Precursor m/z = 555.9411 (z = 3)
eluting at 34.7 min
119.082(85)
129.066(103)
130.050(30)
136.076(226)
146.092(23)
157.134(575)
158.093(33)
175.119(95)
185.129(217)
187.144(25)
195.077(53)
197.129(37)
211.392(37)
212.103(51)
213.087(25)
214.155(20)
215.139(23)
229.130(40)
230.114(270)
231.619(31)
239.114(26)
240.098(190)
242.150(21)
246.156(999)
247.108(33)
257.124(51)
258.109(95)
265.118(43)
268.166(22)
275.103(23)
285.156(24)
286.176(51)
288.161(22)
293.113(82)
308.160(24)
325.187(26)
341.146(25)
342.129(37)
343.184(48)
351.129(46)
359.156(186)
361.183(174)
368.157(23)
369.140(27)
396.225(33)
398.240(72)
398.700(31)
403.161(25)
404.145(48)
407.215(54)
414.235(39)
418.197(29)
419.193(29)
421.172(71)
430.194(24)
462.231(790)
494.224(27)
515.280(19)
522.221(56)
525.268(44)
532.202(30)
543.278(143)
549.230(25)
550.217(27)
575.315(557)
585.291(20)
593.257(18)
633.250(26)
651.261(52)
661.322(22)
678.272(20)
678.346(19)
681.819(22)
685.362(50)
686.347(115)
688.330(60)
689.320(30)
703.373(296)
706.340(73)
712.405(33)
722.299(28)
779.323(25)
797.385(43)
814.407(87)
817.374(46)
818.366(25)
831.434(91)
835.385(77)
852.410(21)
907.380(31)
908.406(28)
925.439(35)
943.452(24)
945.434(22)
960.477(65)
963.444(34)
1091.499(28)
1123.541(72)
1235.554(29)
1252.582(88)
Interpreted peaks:
175.119 → y1 +R
246.156 → y2 +A
361.183 → y3 +D
462.231 → y4 +T
231.619 → y4^2
575.315 → y5 +I
288.161 → y5^2
703.373 → y6 +Q
831.434 → y7 +Q
960.477 → y8 +E
1123.541 → y9 +Y
1252.582 → y10 +E
185.129 → b2 +AI
286.176 → b3 +T
414.235 → b4 +Q
543.278 → b5 +E
706.340 → b6 +Y
835.385 → b7 +E
963.444 → b8 +Q
1091.499 → b9 +Q
158.093 → y1-NH3
229.130 → y2-NH3
685.362 → y6-H2O
686.347 → y6-NH3
343.184 → y6-H2O^2
814.407 → y7-NH3
407.215 → y7-H2O^2
943.452 → y8-NH3
1235.554 → y10-NH3
681.819 → y11-H2O^2
268.166 → b3-H2O
396.225 → b4-H2O
525.268 → b5-H2O
688.330 → b6-H2O
689.320 → b6-NH3
817.374 → b7-H2O
945.434 → b8-H2O
157.134 → a2
515.280 → a5
678.346 → a6
187.144 → internal-IT-CO
197.129 → internal-IT-H2O
212.103 → internal-TQ-H2O
214.155 → internal-QI-CO
215.139 → internal-IT
230.114 → internal-TQ
240.098 → internal-QE-H2O
242.150 → internal-QI
257.124 → internal-QQ
258.109 → internal-QE
265.118 → internal-EY-CO
275.103 → internal-EY-H2O
293.113 → internal-EY
341.146 → internal-TQE-H2O
359.156 → internal-TQE
403.161 → internal-QEY-H2O
421.172 → internal-QEY
522.221 → internal-TQEY
549.230 → internal-YEQQ
550.217 → internal-QEYE
136.076 → imm Y
Peptide call: AITQEYEQQITDAR
Match confidence: very high, 99%
PTMs: none; Formula: C70H112N20O27; Theoretical neutral mass: 1664.8006 Da; Mass error: +0.5 ppm; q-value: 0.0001; From protein: ATP synthase subunit b' (atpF2, P27183)

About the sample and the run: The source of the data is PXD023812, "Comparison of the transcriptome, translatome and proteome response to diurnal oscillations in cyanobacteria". Species: Synechocystis sp. PCC 6803 substr. GT-I. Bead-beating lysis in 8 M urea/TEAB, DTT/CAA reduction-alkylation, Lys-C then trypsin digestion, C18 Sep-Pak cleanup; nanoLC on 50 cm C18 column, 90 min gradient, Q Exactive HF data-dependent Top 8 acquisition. Experimental condition: strain: PCC 6803 substrain GT-I; material: cells; medium: BG-11; setting: turbidostat photobioreactor, artificial day-night light regime, 7% CO2. The protein sample was treated with trypsin for digestion. Acquired on Q Exactive HF with HCD.